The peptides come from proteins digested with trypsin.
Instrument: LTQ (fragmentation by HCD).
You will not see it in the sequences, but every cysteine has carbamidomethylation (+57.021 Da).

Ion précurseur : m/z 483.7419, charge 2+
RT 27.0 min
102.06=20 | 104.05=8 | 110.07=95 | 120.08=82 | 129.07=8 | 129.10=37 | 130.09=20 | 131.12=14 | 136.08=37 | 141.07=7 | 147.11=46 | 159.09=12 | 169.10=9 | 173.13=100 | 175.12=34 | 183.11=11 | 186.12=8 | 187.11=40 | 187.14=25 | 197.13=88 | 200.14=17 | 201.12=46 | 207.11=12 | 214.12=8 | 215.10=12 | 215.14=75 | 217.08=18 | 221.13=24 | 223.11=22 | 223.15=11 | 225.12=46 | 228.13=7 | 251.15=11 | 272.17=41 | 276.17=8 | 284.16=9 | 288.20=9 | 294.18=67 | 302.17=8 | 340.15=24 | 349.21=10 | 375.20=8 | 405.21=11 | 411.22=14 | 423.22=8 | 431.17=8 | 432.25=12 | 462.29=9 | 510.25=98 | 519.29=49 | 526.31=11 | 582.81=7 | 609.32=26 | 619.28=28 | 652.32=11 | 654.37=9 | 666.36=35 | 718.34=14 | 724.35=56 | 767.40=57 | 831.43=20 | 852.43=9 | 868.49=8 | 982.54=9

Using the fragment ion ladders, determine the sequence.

The precursor sits at m/z 483.7419 with charge 2+, so the neutral mass is 965.469 Da.

y-ion series, C-terminus onward, starting at 19.018 (water plus a proton):
y1 147.11: +128.09 = K
y2 294.18: +147.07 = F
y3 423.22: +129.04 = E
y4 510.25: +87.03 = S
y5 609.32: +99.07 = V
y6 724.35: +115.03 = D
Delta mass, final y ion to intact peptide (MH+): 242.13 = perhaps E + L/I, or K + N (order unknown)

These steps get as far as (242.13 Da)DVSEFK, leaving the gaps open.

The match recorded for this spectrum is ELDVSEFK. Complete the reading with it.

242.13: EL, 242.127 by calculation
The whole peptide comes to 965.471 Da, against 965.469 measured.

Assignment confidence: 99%
Peak labels: a1 at 102.06; imm F at 120.08; y1-H2O at 129.10; y1-NH3 at 130.09; y1 at 147.11; a2 at 215.14; b2-H2O at 225.12; y2-H2O at 276.17; y2 at 294.18; b3-H2O at 340.15; y3-H2O at 405.21; y3 at 423.22; internal-DVSE at 431.17; y4 at 510.25; y5 at 609.32; y6 at 724.35